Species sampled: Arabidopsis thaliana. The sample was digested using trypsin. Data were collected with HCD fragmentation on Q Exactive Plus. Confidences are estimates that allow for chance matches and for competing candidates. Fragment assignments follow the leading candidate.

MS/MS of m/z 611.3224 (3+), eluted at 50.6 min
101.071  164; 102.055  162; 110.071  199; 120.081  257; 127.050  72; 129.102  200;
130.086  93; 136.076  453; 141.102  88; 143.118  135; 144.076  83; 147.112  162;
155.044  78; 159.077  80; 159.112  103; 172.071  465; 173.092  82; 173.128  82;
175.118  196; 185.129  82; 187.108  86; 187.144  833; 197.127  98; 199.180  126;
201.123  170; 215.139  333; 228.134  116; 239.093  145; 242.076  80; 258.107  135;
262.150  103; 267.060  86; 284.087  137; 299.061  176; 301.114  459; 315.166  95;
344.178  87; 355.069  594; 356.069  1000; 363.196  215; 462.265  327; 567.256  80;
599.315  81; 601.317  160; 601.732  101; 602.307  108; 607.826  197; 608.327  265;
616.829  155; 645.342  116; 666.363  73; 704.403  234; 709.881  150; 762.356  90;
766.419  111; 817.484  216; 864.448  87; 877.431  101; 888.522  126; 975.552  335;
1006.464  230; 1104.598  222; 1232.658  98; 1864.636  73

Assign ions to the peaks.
[(101.07, "imm(Q)"), (102.06, "imm(E)"), (144.08, "a2"), (155.04, "b2-NH3"), (172.07, "b2"), (175.12, "y1"), (262.15, "y2"), (284.09, "b3-NH3"), (301.11, "b3"), (315.17, "internal-SVQ"), (363.20, "y3"), (462.27, "y4"), (607.83, "y10-H2O++"), (608.33, "y10-H2O++ M+1"), (616.83, "y10++"), (666.36, "y11++"), (704.40, "y5"), (709.88, "y12++"), (766.42, "y13++"), (817.48, "y6"), (888.52, "y7"), (975.55, "y8"), (1104.60, "y9"), (1232.66, "y10")]

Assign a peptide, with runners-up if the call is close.
* NGEISVQESALK(+114.04)VTSR (very high)

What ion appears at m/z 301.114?
The m/z 301.114 peak is b3, meaning the first 3 residues (NGE), charge 1+.

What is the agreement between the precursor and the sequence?
Error +1.0 ppm vs. calculated m/z 611.3218.